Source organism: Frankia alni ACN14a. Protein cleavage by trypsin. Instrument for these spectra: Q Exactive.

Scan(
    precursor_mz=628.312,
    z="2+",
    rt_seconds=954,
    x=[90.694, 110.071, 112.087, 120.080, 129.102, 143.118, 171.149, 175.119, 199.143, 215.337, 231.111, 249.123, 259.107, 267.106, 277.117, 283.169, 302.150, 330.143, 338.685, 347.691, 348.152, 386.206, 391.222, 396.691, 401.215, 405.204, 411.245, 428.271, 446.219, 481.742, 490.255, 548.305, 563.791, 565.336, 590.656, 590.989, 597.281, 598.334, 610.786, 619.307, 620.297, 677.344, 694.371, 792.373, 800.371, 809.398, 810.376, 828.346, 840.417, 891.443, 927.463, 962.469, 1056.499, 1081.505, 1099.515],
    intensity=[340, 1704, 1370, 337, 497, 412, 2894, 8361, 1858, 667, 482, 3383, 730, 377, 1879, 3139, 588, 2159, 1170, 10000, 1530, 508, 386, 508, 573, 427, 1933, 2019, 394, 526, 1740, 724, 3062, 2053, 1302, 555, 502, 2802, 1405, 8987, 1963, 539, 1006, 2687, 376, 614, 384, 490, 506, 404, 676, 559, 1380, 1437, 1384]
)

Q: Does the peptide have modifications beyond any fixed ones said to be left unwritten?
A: No, none.

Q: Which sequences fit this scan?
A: EFAVDEHPRR (confident, 99%)

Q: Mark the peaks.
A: 175.119 = y1 +R, 428.271 = y3 +PR, 565.336 = y4 +H, 694.371 = y5 +E, 347.691 = y5++, 809.398 = y6 +D, 405.204 = y6++, 490.255 = y8++ +AV, 563.791 = y9++ +F, 277.117 = b2 +EF, 348.152 = b3 +A, 828.346 = b7, 1081.505 = b9 +PR, 411.245 = y3-NH3, 548.305 = y4-NH3, 677.344 = y5-NH3, 338.685 = y5-H2O++, 792.373 = y6-NH3, 396.691 = y6-NH3++, 891.443 = y7-NH3, 446.219 = y7-NH3++, 962.469 = y8-NH3, 481.742 = y8-NH3++, 259.107 = b2-H2O, 330.143 = b3-H2O, 249.123 = a2, 619.307 = precursor-H2O++, 267.106 = internal-EH, 110.071 = imm H, 112.087 = imm R-NH3, 120.080 = imm F

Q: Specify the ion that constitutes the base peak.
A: m/z: 347.691 | Ion: y5++ | Description: the last 5 residues (EHPRR), charge 2+

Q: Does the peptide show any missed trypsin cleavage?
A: The sequence shows 1: after R9.

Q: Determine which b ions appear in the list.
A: b2, b3, b7 and b9.

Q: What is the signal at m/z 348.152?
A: The identity of the m/z 348.152 peak is b3: the first 3 residues (EFA), charge 1+.